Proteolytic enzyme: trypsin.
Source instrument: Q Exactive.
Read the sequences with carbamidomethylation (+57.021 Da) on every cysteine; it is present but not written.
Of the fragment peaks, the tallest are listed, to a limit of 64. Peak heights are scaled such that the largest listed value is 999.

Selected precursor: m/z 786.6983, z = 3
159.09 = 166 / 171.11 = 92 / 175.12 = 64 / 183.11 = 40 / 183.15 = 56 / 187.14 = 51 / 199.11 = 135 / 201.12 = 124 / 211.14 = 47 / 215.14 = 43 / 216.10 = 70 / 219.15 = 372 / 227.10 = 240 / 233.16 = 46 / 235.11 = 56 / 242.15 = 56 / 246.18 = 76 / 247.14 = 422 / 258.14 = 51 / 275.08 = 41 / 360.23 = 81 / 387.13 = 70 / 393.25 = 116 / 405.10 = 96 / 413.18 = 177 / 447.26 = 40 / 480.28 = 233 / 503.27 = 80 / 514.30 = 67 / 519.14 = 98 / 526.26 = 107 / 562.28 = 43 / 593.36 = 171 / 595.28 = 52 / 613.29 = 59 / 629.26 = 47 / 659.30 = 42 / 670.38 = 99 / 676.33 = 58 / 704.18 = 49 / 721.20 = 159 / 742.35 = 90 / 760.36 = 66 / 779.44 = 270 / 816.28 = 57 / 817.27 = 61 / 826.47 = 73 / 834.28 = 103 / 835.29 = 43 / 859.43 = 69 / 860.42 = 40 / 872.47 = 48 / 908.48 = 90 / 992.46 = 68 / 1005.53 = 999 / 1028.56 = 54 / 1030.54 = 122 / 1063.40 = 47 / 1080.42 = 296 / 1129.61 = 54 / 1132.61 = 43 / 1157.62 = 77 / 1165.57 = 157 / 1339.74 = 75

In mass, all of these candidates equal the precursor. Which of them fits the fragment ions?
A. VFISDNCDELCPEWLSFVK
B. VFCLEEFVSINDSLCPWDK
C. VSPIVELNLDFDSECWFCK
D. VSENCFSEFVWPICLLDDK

The peptide is VFISDNCDELCPEWLSFVK (A). A count of matched b and y ions gives 15 for A, 1 for B, 0 for C and 0 for D.

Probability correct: 99%
Ions assigned: 1005.53 is y8, 247.14 is b2, 219.15 is a2, 1080.42 is b9, 779.44 is y6, 227.10 is int. PE, 480.28 is y4, 413.18 is int. PEW, 593.36 is y5, 159.09 is W immonium, 1165.57 is y9, 199.11 is int. PE-CO, 201.12 is int. IS, 393.25 is y3, 526.26 is int. PEWL, 519.14 is int. NCDE, 405.10 is int. CDE, 908.48 is y7, 360.23 is b3, 503.27 is y8 2+, 246.18 is y2, 387.13 is int. CPE, 760.36 is int. PEWLSF, 613.29 is int. PEWLS, 676.33 is b6, 235.11 is int. SF, 1063.40 is b9-NH3, 562.28 is b5, 659.30 is b6-NH3, 275.08 is int. NC, 447.26 is b4, 183.11 is int. IS-H2O